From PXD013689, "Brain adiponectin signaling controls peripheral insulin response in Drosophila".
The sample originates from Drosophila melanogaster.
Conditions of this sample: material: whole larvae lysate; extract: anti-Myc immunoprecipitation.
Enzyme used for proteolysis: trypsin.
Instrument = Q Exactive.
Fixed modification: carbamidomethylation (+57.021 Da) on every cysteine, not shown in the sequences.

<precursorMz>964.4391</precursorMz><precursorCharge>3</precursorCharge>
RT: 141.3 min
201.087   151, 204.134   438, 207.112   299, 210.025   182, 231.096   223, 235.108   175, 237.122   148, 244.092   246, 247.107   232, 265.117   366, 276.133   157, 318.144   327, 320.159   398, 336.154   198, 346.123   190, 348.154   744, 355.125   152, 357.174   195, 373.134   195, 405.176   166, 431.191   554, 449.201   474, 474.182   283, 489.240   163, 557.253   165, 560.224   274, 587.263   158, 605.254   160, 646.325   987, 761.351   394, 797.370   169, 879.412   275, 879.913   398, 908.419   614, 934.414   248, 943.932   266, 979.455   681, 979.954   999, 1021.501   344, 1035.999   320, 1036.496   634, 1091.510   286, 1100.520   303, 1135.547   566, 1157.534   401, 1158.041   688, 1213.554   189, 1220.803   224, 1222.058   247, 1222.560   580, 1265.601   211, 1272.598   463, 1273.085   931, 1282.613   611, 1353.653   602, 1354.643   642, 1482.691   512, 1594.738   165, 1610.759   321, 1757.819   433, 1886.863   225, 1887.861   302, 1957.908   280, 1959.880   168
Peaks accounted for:
ion	m/z
y2 +GK	204.134
y6	646.325
y7 +D	761.351
y8 +F	908.419
y9 +L	1021.501
y10 +N	1135.547
y11 +F	1282.613
y12 +A	1353.653
y13 +E	1482.691
y14 +Q	1610.759
y15 +F	1757.819
y15^2	879.412
y16 +E	1886.863
y16^2	943.932
y17 +A	1957.908
y17^2	979.455
y18^2 +L	1035.999
y20^2 +DQ	1157.534
y21^2 +E	1222.058
b3 +[Acetyl]-AAY	348.154
b4 +T	449.201
b8	934.414
y11-NH3	1265.601
y14-NH3^2	797.370
y19-NH3^2	1091.510
y21-NH3^2	1213.554
b4-H2O	431.191
a3	320.159
int(AE)	201.087
int(AY-CO)	207.112
int(TE)	231.096
int(AY)	235.108
int(YT-CO)	237.122
int(DQ)	244.092
int(YT-H2O)	247.107
int(YT)	265.117
int(FQ)	276.133
int(AYT-H2O)	318.144
int(AYT)	336.154
int(TED)	346.123
int(EDQ-H2O)	355.125
int(DQL)	357.174
int(EDQ)	373.134
int(EFQ)	405.176
int(TEDQ)	474.182
y15^2 iso1	879.913
y17^2 iso1	979.954
y18^2 iso1	1036.496
y20^2 iso1	1158.041
y21^2 iso1	1222.560
y16 iso1	1887.861
Peptide call: [Acetyl]-AAYTEDQLAEFQEAFNLFDNRGDGK
Reliability: 99%
Modified residues: acetylation on the N-terminus
Formula: C127H183N33O45
Precursor mass error: -3.1 ppm
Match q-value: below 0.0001
Protein match: Myosin-2 essential light chain (Mlc-c, P54357)
Protein positions: 2-26
Organism: Drosophila melanogaster
Stretches of unproven order: A1-Y3, D6-Q7, N20-D23, G24-K25